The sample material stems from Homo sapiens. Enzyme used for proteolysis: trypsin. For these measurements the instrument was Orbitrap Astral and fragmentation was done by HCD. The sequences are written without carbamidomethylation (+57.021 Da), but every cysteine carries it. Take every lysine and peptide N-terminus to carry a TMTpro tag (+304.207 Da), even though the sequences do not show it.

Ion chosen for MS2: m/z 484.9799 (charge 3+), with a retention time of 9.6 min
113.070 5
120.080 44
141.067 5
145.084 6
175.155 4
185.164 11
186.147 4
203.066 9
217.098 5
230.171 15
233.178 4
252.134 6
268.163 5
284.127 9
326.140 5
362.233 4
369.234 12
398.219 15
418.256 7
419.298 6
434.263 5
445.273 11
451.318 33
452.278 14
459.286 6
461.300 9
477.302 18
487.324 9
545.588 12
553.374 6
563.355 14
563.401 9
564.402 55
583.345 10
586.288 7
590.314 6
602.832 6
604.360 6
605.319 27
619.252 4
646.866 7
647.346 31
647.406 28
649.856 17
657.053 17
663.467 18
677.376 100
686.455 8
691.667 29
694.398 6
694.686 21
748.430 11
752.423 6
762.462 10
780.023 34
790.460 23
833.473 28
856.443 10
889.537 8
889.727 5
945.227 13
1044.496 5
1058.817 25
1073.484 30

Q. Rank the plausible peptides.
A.
1. GISDLVLK, 95%

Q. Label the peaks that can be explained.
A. 362.233 = b1; 451.318 = y1; 564.402 = y2; 663.467 = y3; 677.376 = b4; 762.462 = a5; 790.460 = b5